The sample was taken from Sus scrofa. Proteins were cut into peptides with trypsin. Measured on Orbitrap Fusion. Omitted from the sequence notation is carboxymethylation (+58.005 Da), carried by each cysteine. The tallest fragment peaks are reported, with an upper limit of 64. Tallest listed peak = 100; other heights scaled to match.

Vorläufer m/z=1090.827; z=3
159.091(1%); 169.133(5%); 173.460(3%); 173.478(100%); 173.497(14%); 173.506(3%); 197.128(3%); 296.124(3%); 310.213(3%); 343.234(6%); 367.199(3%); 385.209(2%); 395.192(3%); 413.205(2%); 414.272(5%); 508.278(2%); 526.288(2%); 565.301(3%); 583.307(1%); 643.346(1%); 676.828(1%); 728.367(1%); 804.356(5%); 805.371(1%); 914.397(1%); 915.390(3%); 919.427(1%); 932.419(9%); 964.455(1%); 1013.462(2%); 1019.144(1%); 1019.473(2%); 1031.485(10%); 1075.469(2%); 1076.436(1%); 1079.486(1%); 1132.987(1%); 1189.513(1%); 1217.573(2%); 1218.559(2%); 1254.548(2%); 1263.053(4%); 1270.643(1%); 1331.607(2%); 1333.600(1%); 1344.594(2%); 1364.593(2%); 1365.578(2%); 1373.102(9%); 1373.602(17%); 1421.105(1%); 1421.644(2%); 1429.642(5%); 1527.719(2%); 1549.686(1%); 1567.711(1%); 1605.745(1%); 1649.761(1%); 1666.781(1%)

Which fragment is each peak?
343.234: y3 | 414.272: y4 | 643.346: y6 | 804.356: y7 | 932.419: y8 | 1031.485: y9 | 1217.573: y10 | 1331.607: y11 | 1075.469: y18++ | 1132.987: y19++ | 1263.053: y21++ | 1344.594: y22++ | 1373.102: y23++ | 1429.642: y24++ | 413.205: b4 | 526.288: b5 | 583.307: b6 | 1567.711: b13 | 1666.781: b14 | 914.397: y8-H2O | 915.390: y8-NH3 | 1254.548: y21-NH3++ | 1364.593: y23-NH3++ | 296.124: b3-H2O | 395.192: b4-H2O | 508.278: b5-H2O | 565.301: b6-H2O | 728.367: b7-H2O | 1421.644: b12-NH3 | 1649.761: b14-NH3 | 385.209: a4 | 310.213: int(PVL) | 159.091: imm W | 1373.602: y23++ isotope

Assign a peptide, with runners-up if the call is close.
ESPVLGYFIDRCEVGTDNWVQCNDAPVK
ID confidence: 99%
Other candidates: none close

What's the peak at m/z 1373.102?
The peak at m/z 1373.102 is y23++: the last 23 residues (GYFIDRCEVGTDNWVQCNDAPVK), charge 2+.

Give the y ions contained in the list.
y3, y4, y6, y7, y8, y9, y10, y11, y18, y19, y21, y22, y23 and y24.

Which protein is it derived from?
Myomesin 2 (MYOM2, A0A8D1E6J6), residues 433 to 460; the same sequence is also encoded elsewhere (other genes: 1).